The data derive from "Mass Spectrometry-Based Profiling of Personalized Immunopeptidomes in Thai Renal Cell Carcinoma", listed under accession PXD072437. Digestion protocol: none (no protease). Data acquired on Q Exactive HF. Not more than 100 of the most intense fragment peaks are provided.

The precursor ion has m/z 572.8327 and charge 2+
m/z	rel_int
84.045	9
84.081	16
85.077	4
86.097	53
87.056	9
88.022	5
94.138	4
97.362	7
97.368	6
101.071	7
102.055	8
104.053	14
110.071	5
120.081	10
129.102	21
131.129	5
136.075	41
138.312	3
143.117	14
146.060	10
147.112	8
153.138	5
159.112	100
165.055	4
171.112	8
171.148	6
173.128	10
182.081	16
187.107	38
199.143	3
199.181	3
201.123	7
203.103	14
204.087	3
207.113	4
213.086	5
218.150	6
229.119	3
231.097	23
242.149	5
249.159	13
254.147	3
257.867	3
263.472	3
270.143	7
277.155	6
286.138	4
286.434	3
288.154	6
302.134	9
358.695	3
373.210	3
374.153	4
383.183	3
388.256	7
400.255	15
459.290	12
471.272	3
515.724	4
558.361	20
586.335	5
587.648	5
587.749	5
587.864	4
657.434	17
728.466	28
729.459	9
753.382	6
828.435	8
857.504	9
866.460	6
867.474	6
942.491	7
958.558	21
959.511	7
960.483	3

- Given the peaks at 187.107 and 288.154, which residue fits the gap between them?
  Measured gap 101.047 versus residue mass 101.048: a match to threonine (T).

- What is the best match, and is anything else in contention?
  SVTEAVVAGIAK
Match confidence: very high, 99%
Could also be: none

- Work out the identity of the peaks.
  84.045 -> immonium E-H2O, 84.081 -> immonium K-NH3, 86.097 -> immonium L/I, 102.055 -> immonium E, 129.102 -> y1-H2O, 143.117 -> AV-CO internal, 147.112 -> y1, 159.112 -> a2, 171.112 -> AV internal, 171.148 -> VV-CO internal, 187.107 -> b2, 199.143 -> VV internal, 201.123 -> y2-NH3, 203.103 -> TE-CO internal, 213.086 -> TE-H2O internal, 218.150 -> y2, 231.097 -> TE internal, 242.149 -> AGI internal, 270.143 -> b3-H2O, 288.154 -> b3, 302.134 -> TEA internal, 388.256 -> y4, 459.290 -> y5, 471.272 -> y10-NH3++, 558.361 -> y6, 657.434 -> y7, 728.466 -> y8, 857.504 -> y9, 958.558 -> y10

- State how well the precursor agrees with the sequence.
  The expected m/z is 572.8322, making the error +0.8 ppm.

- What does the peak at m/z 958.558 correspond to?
  The peak at m/z 958.558 comes from y10, that is, the last 10 residues (TEAVVAGIAK), charge 1+.

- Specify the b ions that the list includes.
  b2 and b3.

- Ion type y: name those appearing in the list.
  y1, y2, y4, y5, y6, y7, y8, y9 and y10.